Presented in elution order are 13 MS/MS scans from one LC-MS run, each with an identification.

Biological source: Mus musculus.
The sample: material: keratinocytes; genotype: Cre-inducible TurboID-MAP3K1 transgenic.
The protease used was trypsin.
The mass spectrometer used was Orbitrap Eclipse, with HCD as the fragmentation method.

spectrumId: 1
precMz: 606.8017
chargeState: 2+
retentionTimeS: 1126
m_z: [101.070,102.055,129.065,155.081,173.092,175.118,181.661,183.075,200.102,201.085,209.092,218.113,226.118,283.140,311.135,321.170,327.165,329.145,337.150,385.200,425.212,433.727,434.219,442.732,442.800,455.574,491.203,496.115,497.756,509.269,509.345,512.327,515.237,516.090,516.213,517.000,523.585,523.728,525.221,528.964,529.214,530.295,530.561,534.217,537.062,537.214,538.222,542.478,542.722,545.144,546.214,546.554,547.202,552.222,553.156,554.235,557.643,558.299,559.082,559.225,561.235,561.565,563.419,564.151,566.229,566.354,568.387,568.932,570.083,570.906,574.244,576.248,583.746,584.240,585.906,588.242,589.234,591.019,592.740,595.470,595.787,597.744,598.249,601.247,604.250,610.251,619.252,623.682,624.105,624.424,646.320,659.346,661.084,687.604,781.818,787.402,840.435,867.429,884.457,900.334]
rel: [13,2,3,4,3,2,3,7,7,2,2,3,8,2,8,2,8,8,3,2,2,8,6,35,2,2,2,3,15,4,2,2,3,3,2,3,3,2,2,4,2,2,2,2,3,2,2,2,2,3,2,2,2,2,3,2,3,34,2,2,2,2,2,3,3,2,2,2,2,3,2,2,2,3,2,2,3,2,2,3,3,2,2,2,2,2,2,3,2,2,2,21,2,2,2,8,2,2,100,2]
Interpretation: EAQPQTPSQAR
Conf.: confident, 99%
Assignments: 175.118 y1, 558.299 y5, 659.346 y6, 787.402 y7, 884.457 y8, 442.732 y8^2+, 201.085 b2, 329.145 b3, 321.170 y6-H2O^2+, 385.200 y7-H2O^2+, 867.429 y8-NH3, 433.727 y8-H2O^2+, 434.219 y8-NH3^2+, 497.756 y9-H2O^2+, 183.075 b2-H2O, 311.135 b3-H2O, 102.055 a1, 173.092 a2, 200.102 internal AQ, 226.118 internal QP, 327.165 internal PQT, 425.212 internal AQPQ, 101.070 Q immonium

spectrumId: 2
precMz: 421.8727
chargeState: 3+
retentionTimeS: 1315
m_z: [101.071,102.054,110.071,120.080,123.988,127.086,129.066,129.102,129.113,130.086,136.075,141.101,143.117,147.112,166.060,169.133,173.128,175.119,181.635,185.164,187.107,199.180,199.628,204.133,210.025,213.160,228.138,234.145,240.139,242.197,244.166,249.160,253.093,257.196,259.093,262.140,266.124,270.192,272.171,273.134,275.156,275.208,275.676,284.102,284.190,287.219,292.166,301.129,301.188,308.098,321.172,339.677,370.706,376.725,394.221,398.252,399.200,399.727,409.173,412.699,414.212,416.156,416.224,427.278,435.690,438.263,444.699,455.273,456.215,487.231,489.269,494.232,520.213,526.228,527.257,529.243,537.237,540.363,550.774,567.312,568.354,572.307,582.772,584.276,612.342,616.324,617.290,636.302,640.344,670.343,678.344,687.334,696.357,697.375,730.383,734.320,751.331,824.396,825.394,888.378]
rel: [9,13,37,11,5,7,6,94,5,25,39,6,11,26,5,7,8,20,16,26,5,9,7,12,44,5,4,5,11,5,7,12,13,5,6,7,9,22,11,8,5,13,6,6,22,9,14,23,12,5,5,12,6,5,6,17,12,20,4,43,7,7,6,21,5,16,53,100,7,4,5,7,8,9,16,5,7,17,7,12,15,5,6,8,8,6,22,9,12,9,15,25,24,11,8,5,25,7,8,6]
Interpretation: VLYHDVQM(ox)DK
Conf.: confident, 99%
Assignments: 147.112 y1, 262.140 y2, 409.173 y3, 537.237 y4, 636.302 y5, 751.331 y6, 888.378 y7, 444.699 y7^2+, 526.228 y8^2+, 582.772 y9^2+, 213.160 b2, 129.102 y1-H2O, 130.086 y1-NH3, 520.213 y4-NH3, 572.307 y5-CH4SO, 687.334 y6-CH4SO, 412.699 y7-CH4SO^2+, 435.690 y7-H2O^2+, 494.232 y8-CH4SO^2+, 550.774 y9-CH4SO^2+, 185.164 a2, 414.212 internal LYH, 416.156 internal YHD, 529.243 internal LYHD, 101.071 Q immonium, 110.071 H immonium, 136.075 Y immonium
Looks chimeric with: RIQGIEEYKK [z=3] - 270.192 b2, 275.208 y2, 398.252 b3, 455.273 b4, 567.312 y4, 568.354 b5, 696.357 y5

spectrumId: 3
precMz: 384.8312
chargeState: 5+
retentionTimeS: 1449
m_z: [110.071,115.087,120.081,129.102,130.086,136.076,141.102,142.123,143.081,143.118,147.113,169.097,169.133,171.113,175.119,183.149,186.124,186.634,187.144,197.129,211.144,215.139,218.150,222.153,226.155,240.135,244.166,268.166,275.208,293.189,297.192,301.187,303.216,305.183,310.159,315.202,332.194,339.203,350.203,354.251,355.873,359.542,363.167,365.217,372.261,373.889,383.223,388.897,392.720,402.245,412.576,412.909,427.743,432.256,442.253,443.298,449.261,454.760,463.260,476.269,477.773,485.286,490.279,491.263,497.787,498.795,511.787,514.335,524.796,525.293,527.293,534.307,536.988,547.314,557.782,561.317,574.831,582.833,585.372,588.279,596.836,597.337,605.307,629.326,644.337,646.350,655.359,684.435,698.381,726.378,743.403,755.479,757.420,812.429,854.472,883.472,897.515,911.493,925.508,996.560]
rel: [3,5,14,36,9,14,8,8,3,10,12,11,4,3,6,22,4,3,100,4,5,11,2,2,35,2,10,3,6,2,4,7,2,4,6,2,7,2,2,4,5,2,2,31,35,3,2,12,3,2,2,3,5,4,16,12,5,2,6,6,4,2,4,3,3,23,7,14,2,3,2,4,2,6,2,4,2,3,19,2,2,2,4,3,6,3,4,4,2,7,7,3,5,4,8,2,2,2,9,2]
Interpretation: TIPITREEKPAVAAAPKK
Conf.: confident, 99%
Assignments: 147.113 y1, 275.208 y2, 372.261 y3, 186.634 y3^2+, 443.298 y4, 222.153 y4^2+, 514.335 y5, 585.372 y6, 293.189 y6^2+, 684.435 y7, 755.479 y8, 536.988 y15^3+, 215.139 b2, 129.102 y1-H2O, 130.086 y1-NH3, 354.251 y3-H2O, 197.129 b2-H2O, 187.144 a2, 240.135 internal AAP, 268.166 internal PAV, 297.192 internal KPA, 339.203 internal PAVA, 597.337 internal PITRE, 726.378 internal PITREE

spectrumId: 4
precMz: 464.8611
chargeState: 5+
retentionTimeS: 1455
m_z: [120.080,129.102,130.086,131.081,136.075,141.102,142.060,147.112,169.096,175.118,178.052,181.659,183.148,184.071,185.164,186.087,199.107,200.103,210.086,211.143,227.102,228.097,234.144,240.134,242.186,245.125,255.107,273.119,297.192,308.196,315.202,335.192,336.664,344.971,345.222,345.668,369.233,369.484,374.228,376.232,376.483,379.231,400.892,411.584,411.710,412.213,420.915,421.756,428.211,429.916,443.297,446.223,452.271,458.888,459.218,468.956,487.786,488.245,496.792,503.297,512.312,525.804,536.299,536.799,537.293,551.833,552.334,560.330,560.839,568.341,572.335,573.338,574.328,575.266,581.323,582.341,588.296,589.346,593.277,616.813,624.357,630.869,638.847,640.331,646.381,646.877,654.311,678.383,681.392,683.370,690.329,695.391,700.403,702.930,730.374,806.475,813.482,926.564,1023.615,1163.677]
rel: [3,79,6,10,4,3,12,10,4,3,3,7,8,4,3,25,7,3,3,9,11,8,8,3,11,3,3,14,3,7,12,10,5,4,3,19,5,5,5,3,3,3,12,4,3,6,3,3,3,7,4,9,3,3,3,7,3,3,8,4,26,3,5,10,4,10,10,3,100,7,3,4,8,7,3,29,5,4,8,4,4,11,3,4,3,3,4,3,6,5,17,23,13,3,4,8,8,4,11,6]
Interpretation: LKPAKDKDGKPLLPEPEETSK
Conf.: fairly confident, 90%
Assignments: 147.112 y1, 234.144 y2, 335.192 y3, 593.277 y5, 690.329 y6, 345.668 y6^2+, 242.186 b2, 702.930 b13^2+, 468.956 b13^3+, 129.102 y1-H2O, 130.086 y1-NH3, 446.223 y4-H2O, 575.266 y5-H2O, 336.664 y6-H2O^2+

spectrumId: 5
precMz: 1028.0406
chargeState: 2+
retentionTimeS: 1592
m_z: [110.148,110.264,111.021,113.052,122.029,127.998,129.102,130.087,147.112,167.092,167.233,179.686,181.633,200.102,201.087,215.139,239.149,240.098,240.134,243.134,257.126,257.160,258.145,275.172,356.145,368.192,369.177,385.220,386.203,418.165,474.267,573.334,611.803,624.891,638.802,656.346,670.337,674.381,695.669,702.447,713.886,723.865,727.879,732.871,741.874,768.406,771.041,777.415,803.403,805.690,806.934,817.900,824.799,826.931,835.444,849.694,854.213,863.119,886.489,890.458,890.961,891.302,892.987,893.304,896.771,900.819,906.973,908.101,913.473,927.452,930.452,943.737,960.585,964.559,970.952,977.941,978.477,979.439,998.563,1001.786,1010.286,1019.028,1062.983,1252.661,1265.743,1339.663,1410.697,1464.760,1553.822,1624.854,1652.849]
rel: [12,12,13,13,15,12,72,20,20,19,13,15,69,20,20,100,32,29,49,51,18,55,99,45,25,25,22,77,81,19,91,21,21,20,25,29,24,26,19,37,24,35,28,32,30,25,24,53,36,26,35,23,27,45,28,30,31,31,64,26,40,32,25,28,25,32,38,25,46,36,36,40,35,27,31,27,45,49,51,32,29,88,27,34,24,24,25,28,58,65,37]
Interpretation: ELAEGEKRLPEETVAQQK
Conf.: confident, 98%
Assignments: 147.112 y1, 275.172 y2, 474.267 y4, 573.334 y5, 674.381 y6, 806.934 y14^2+, 906.973 y16^2+, 243.134 b2, 913.473 b8, 1252.661 b11, 741.874 b13^2+, 1652.849 b15, 826.931 b15^2+, 890.961 b16^2+, 129.102 y1-H2O, 130.087 y1-NH3, 257.160 y2-H2O, 258.145 y2-NH3, 385.220 y3-H2O, 386.203 y3-NH3, 732.871 b13-H2O^2+, 215.139 a2, 1624.854 a15, 1019.028 prec-H2O^2+, 356.145 internal PEE

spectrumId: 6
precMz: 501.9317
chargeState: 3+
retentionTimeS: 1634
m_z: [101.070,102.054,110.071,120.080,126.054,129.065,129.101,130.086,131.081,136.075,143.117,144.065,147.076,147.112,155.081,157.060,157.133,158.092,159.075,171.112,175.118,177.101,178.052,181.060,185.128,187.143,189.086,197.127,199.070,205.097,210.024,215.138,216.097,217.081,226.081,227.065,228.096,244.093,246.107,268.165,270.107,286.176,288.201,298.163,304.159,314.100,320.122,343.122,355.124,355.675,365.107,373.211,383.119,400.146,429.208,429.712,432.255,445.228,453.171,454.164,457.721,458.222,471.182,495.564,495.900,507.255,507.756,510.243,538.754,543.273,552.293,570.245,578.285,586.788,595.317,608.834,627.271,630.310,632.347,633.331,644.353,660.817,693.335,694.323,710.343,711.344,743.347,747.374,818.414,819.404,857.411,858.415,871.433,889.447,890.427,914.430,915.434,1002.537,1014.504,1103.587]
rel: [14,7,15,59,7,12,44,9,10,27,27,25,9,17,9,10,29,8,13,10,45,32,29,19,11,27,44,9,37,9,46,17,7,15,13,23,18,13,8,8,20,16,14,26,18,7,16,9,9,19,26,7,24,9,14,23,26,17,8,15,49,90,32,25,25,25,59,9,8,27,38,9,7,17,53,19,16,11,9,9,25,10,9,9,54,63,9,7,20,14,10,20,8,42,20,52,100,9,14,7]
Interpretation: DTALTIAADKGHYK
Conf.: confident, 99%
Assignments: 147.112 y1, 632.347 y5, 747.374 y6, 818.414 y7, 889.447 y8, 445.228 y8^2+, 1002.537 y9, 1103.587 y10, 552.293 y10^2+, 608.834 y11^2+, 644.353 y12^2+, 217.081 b2, 129.101 y1-H2O, 130.086 y1-NH3, 147.076 y2-NH3^2+, 871.433 y8-H2O, 199.070 b2-H2O, 270.107 b3-H2O, 189.086 a2, 110.071 H immonium, 136.075 Y immonium
Looks chimeric with: QDSSAVGFDYKER [z=3] - 175.118 y1, 244.093 b2, 304.159 y2, 432.255 y3, 595.317 y4, 710.343 y5, 857.411 y6, 914.430 y7

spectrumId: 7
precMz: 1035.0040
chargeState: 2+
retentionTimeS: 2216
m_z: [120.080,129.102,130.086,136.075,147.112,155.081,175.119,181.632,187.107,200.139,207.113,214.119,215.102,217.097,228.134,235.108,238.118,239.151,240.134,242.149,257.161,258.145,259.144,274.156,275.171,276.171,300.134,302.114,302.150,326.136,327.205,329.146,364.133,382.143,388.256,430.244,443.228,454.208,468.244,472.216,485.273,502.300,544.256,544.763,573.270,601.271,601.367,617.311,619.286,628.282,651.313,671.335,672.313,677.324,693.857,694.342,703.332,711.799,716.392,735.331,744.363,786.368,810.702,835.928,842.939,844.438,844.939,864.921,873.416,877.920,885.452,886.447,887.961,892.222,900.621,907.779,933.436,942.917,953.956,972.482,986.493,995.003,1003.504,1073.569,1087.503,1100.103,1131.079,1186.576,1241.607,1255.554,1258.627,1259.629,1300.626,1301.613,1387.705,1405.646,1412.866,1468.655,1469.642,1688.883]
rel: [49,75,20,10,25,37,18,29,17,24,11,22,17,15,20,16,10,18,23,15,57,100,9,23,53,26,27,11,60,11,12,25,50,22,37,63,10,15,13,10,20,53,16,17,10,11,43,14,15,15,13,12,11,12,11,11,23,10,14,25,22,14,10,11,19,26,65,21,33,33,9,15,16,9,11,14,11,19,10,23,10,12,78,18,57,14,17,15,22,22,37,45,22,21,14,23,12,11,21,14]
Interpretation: FSM(ox)PGFKGEGAEVDVNLQK
Conf.: confident, 99%
Assignments: 147.112 y1, 275.171 y2, 388.256 y3, 502.300 y4, 601.367 y5, 716.392 y6, 1258.627 y12, 693.857 y13^2+, 844.438 y16^2+, 235.108 b2, 382.143 b3, 1468.655 b14, 129.102 y1-H2O, 130.086 y1-NH3, 257.161 y2-H2O, 258.145 y2-NH3, 485.273 y4-NH3, 1241.607 y12-NH3, 835.928 y16-NH3^2+, 217.097 b2-H2O, 364.133 b3-H2O, 472.216 b5-CH4SO, 619.286 b6-CH4SO, 207.113 a2, 302.114 internal M(ox)PG, 302.150 internal PGF, 327.205 internal VNL, 329.146 internal DVN, 430.244 internal PGFK, 120.080 F immonium, 1259.629 y12 13C

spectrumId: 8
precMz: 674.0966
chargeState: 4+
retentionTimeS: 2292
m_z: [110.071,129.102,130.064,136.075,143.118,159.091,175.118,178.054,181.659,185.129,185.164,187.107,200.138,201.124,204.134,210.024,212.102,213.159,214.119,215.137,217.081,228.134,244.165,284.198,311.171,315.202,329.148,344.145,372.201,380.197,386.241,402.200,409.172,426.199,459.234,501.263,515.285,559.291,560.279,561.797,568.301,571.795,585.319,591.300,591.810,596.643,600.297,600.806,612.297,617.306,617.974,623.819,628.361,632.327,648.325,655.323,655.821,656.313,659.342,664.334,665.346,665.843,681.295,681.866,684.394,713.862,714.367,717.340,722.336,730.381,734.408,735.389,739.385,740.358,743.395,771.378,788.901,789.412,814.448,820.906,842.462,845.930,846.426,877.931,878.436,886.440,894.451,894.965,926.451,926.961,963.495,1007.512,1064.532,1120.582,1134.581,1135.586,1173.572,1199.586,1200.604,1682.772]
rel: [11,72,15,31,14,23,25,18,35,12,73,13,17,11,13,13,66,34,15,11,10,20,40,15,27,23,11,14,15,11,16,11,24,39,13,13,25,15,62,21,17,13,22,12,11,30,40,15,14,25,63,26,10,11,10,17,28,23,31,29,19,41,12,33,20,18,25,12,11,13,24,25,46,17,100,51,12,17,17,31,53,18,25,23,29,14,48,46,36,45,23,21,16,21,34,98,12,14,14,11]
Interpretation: SAKLDIDVPNVDVQGPELHM(ox)KM(ox)PK
Conf.: confident, 98%
Assignments: 244.165 y2, 402.200 y6^2+, 571.795 y9^2+, 1199.586 y10, 600.297 y10^2+, 664.334 y11^2+, 713.862 y12^2+, 771.378 y13^2+, 820.906 y14^2+, 877.931 y15^2+, 926.451 y16^2+, 617.974 y16^3+, 515.285 b5, 628.361 b6, 743.395 b7, 372.201 b7^2+, 842.462 b8, 129.102 y1-H2O, 591.300 y10-H2O^2+, 632.327 y11-CH4SO^2+, 655.323 y11-H2O^2+, 655.821 y11-NH3^2+, 681.866 y12-CH4SO^2+, 845.930 y15-CH4SO^2+, 1135.586 b11-NH3, 568.301 b11-NH3^2+, 739.385 b14-NH3^2+, 311.171 internal VPN, 344.145 internal DID, 426.199 internal DVPN, 110.071 H immonium, 714.367 y12^2+ 13C, 846.426 y15-CH4SO^2+ 13C, 878.436 y15^2+ 13C, 926.961 y16^2+ 13C
Looks chimeric with: VIATDLANYAPAK [z=2] - 213.159 b2, 284.198 b3, 315.202 y3, 386.241 y4, 684.394 b7, 1134.581 y11

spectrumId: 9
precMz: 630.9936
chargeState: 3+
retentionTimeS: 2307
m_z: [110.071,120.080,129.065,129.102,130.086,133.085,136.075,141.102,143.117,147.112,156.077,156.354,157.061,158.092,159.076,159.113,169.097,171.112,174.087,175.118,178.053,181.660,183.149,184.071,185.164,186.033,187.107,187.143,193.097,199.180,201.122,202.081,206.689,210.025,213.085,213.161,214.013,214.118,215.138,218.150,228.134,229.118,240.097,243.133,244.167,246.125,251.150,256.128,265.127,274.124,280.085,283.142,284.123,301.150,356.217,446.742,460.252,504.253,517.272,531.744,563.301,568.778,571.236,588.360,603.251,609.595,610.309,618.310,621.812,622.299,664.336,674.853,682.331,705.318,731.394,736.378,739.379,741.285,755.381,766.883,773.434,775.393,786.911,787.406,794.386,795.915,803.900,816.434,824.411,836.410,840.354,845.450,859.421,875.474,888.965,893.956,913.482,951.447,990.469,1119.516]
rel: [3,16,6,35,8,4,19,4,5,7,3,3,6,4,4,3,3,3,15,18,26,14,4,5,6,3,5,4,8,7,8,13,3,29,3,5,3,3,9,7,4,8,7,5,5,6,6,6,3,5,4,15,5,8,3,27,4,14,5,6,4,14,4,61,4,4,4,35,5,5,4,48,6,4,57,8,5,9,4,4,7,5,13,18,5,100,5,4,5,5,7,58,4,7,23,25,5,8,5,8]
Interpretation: NSVELLVEDRGNQVYR
Conf.: confident, 99%
Assignments: 175.118 y1, 736.378 y6, 446.742 y7^2+, 504.253 y8^2+, 568.778 y9^2+, 618.310 y10^2+, 674.853 y11^2+, 731.394 y12^2+, 795.915 y13^2+, 845.450 y14^2+, 888.965 y15^2+, 202.081 b2, 301.150 b3, 158.092 y1-NH3, 990.469 y8-NH3, 1119.516 y9-NH3, 786.911 y13-H2O^2+, 787.406 y13-NH3^2+, 184.071 b2-H2O, 283.142 b3-H2O, 284.123 b3-NH3, 174.087 a2, 159.113 internal SV-CO, 169.097 internal SV-H2O, 185.164 internal LV-CO, 187.107 internal SV, 201.122 internal VE-CO, 213.161 internal LV, 215.138 internal EL-CO, 228.134 internal QV, 229.118 internal VE, 243.133 internal EL, 356.217 internal ELL, 136.075 Y immonium

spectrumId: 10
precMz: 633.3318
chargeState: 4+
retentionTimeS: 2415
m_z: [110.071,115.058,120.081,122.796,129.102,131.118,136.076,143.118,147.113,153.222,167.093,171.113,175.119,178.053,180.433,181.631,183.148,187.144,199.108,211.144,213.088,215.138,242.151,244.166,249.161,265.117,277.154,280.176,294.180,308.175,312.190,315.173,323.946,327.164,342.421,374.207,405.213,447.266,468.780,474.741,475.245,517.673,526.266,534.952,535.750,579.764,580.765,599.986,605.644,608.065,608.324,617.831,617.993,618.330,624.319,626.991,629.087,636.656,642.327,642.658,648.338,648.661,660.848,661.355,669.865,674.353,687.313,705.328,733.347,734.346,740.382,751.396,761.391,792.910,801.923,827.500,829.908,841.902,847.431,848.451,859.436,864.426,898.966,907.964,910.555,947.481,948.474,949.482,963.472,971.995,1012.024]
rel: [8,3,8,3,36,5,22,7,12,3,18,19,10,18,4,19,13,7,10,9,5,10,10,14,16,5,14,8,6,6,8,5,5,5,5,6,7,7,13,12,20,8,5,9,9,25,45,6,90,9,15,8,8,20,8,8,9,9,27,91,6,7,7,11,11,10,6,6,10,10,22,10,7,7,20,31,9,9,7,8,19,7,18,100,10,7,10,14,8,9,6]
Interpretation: TPIYLQPDTYSSLDRAPSPRPR
Conf.: fairly confident, 90%
Assignments: 175.119 y1, 468.780 y8^2+, 669.865 y12^2+, 751.396 y13^2+, 801.923 y14^2+, 534.952 y14^3+, 859.436 y15^2+, 907.964 y16^2+, 605.644 y16^3+, 971.995 y17^2+, 648.338 y17^3+, 740.382 y19^3+, 199.108 b2, 312.190 b3, 617.831 y11-NH3^2+, 661.355 y12-NH3^2+, 792.910 y14-H2O^2+, 898.966 y16-H2O^2+, 963.472 y17-NH3^2+, 294.180 b3-H2O, 171.113 a2, 374.207 internal PIY, 405.213 internal YLQ, 136.076 Y immonium

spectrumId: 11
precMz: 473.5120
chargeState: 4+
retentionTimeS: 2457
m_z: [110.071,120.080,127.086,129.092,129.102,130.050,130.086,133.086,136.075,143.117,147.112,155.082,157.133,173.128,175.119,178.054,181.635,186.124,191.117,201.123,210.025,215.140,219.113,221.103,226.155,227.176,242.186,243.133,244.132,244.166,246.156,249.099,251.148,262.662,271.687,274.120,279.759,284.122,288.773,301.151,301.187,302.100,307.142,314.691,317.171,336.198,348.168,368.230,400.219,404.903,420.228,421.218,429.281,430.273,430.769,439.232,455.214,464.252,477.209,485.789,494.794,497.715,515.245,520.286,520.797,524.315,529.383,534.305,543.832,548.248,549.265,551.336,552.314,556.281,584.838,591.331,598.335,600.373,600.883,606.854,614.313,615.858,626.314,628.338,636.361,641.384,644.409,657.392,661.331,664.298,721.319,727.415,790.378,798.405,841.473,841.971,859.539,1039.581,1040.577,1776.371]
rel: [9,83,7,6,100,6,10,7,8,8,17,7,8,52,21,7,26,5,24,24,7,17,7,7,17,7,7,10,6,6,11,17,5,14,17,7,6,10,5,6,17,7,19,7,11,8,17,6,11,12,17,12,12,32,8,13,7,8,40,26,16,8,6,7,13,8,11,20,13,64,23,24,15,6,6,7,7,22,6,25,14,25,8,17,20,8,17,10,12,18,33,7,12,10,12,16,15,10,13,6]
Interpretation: (pyro)-QHVEAIELESKDLLKR
Conf.: confident, 99%
Assignments: 175.119 y1, 529.383 y4, 644.409 y5, 859.539 y7, 430.273 y7^2+, 494.794 y8^2+, 551.336 y9^2+, 615.858 y10^2+, 249.099 b2, 348.168 b3, 477.209 b4, 548.248 b5, 661.331 b6, 790.378 b7, 485.789 y8-H2O^2+, 606.854 y10-H2O^2+, 221.103 a2, 110.071 H immonium
Looks chimeric with: SLHTLFGDELC(cam)K [z=3] - 147.112 y1, 201.123 b2, 307.142 y2, 420.228 y3, 439.232 b4, 552.314 b5, 664.298 y5, 721.319 y6

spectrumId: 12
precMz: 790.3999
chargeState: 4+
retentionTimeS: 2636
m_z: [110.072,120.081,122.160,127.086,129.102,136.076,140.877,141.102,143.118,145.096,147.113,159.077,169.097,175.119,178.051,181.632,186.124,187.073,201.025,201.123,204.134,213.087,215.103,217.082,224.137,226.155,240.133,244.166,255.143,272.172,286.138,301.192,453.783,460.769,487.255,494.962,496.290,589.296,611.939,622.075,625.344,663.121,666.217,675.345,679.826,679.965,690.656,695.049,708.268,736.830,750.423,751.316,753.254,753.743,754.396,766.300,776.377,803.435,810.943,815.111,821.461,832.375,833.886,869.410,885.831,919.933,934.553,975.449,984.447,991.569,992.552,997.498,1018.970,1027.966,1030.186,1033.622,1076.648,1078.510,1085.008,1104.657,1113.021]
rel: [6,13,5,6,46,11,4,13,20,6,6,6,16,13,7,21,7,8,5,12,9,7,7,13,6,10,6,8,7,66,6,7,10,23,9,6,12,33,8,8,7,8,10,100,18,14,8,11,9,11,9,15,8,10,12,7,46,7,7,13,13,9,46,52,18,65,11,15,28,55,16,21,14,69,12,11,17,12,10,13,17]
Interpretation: APAIRPGGTLGLSETADSDTRLFQDSTEPR
Conf.: confident, 99%
Assignments: 175.119 y1, 272.172 y2, 589.296 y5, 832.375 y7, 675.345 y11^2+, 776.377 y13^2+, 833.886 y14^2+, 869.410 y15^2+, 919.933 y16^2+, 984.447 y17^2+, 1027.966 y18^2+, 1113.021 y20^2+, 997.498 y28^3+, 169.097 b2, 240.133 b3, 821.461 b9, 934.553 b10, 991.569 b11, 496.290 b11^2+, 1104.657 b12, 255.143 y2-NH3, 975.449 y17-H2O^2+, 1018.970 y18-H2O^2+, 141.102 a2, 159.077 internal GT, 187.073 internal AD, 201.123 internal LS, 217.082 internal SE, 120.081 F immonium

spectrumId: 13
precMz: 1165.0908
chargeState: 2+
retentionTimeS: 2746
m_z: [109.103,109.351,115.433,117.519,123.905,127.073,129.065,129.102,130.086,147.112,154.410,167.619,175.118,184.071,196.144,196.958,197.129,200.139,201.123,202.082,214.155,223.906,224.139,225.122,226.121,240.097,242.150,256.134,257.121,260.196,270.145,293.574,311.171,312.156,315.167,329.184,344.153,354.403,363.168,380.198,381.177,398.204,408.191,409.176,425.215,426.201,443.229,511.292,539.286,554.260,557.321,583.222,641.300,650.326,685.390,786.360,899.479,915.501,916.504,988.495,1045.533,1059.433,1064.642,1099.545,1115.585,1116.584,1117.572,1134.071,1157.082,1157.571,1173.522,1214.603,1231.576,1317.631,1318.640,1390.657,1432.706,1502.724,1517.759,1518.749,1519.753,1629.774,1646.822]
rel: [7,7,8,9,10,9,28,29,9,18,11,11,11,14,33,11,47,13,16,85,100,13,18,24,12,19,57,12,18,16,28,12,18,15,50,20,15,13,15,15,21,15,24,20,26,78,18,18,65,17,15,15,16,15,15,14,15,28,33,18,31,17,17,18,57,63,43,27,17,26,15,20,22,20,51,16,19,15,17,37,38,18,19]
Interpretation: QISNLQQSISDAEQRGENALK
Conf.: fairly confident, 90%
Assignments: 147.112 y1, 260.196 y2, 915.501 y8, 1115.585 y10, 1317.631 y12, 1517.759 y14, 242.150 b2, 329.184 b3, 443.229 b4, 1214.603 b11, 129.102 y1-H2O, 130.086 y1-NH3, 650.326 y12-H2O^2+, 224.139 b2-H2O, 225.122 b2-NH3, 311.171 b3-H2O, 312.156 b3-NH3, 425.215 b4-H2O, 426.201 b4-NH3, 539.286 b5-NH3, 214.155 a2, 315.167 internal ISN, 1116.584 y10 13C